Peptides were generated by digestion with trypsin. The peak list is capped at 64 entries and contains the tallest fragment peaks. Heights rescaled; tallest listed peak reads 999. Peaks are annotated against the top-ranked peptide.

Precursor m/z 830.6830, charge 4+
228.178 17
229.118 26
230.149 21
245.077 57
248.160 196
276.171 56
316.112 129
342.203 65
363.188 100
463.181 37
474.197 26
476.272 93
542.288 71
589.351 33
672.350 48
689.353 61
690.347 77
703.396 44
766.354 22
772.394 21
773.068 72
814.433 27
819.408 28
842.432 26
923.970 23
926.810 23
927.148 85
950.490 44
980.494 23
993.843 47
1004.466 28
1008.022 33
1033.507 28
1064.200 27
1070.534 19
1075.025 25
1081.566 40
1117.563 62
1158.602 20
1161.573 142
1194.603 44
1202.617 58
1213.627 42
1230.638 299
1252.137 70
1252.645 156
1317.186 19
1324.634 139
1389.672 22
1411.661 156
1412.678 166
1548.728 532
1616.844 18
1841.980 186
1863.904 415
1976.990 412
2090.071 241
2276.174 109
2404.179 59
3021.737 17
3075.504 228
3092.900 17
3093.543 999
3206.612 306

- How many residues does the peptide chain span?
  A total of 29 residues.

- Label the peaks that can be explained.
  248.160 y2, 363.188 y3, 476.272 y4, 589.351 y5, 703.396 y6, 1161.573 y10, 1324.634 y11, 1411.661 y12, 1548.728 y13, 1863.904 y16, 1976.990 y17, 2090.071 y18, 2404.179 y21, 1202.617 y21++, 1252.137 y22++, 926.810 y24+++, 950.490 y25+++, 3093.543 y27, 3206.612 y28, 342.203 b3, 542.288 b5, 689.353 b6, 1230.638 b11, 672.350 b12++, 230.149 y2-H2O, 814.433 y7-NH3, 766.354 y13-NH3++, 980.494 y17-NH3++, 3075.504 y27-H2O, 1213.627 b11-NH3, 229.118 int LD, 245.077 int DE, 276.171 int FK, 316.112 int DEA, 463.181 int DEAF, 1252.645 y22++ iso1

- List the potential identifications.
  ILDEAFKVENALLTTIHSYTNDQNLLDTK - secure

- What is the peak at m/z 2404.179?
  mz=2404.179; ion=y21; description=the last 21 residues (ENALLTTIHSYTNDQNLLDTK), charge 1+

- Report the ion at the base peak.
  At m/z 3093.543 the ion is y27, which denotes the last 27 residues (DEAFKVENALLTTIHSYTNDQNLLDTK), charge 1+.

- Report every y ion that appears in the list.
  y2, y3, y4, y5, y6, y10, y11, y12, y13, y16, y17, y18, y21, y22, y24, y25, y27 and y28.